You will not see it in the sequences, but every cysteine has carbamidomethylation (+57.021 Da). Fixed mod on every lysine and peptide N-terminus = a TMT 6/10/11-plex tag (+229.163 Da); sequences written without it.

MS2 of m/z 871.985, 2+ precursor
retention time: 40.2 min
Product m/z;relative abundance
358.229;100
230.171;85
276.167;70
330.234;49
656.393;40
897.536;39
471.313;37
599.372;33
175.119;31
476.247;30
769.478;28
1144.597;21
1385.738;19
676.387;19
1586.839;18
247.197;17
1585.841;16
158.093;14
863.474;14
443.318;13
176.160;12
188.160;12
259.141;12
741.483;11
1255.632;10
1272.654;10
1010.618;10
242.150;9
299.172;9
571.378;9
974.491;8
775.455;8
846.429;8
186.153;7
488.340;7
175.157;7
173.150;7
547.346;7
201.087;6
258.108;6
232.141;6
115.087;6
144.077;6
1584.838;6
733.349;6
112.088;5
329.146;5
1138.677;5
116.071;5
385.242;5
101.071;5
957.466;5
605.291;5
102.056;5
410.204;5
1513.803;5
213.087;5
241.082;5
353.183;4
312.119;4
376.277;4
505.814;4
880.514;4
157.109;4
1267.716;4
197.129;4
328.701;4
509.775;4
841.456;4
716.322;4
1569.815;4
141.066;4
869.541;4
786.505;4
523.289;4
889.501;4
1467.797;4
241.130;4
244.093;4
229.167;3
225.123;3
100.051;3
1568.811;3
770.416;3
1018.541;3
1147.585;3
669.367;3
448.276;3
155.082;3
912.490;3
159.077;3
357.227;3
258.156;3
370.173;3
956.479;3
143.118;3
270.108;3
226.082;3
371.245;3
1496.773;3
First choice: QLQGIQIQEAETR
Estimated confidence: confident, 99%
Mods: only the fixed ones; Formula: C71[13C]4H128N21[15N]O25; Calculated mass: 1741.9526 Da; Bond coverage: 11 of 12; Protein match: Rab GTPase-binding effector protein 1 (Rabep1, O35551); Residues: 542-554; Species: Mus musculus; Precursor neutral mass: 1741.955 Da; Order taken from the database: A10-E11
Peak labels: b1+ (358.229) | tag ion (230.171) | y2+ (276.167) | a1+ (330.234) | b4+ (656.393) | b6+ (897.536) | b2+ (471.313) | b3+ (599.372) | y1+ (175.119) | y4+ (476.247) | b5+ (769.478) | y10+ (1144.597) | y12+ (1385.738) | y1-NH3+ (158.093) | precursor-NH3++ (863.474) | a2+ (443.318) | y2-NH3+ (259.141) | a5+ (741.483) | y11-NH3+ (1255.632) | y11+ (1272.654) | b7+ (1010.618) | int LQ (242.150) | int LQG (299.172) | a3+ (571.378) | y8+ (974.491) | y7+ (846.429) | int EA (201.087) | int QE (258.108) | y6+ (733.349) | imm(R-NH3) (112.088) | int QEA (329.146) | b8+ (1138.677) | imm(Q) (101.071) | y8-NH3+ (957.466) | y5+ (605.291) | imm(E) (102.056) | b6-NH3+ (880.514) | y1-H2O+ (157.109) | b9+ (1267.716) | y6-NH3+ (716.322) | a6+ (869.541) | b11+ (1467.797) | y2-H2O+ (258.156) | y8-H2O+ (956.479)

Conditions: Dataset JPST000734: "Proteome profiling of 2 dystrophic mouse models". Organism(s): Mus musculus. The sample: strain: C57BL/6 background; material: tibialis anterior muscle; health: mixed: healthy and Duchenne muscular dystrophy models; time: 16 weeks of age; multiplexed genotypes: wild type, mdx, mdx52 (3 mice each); fraction: IEF fraction 55. Peptides were produced with trypsin as the protease. Spectra were acquired by HCD fragmentation; the instrument was Q Exactive.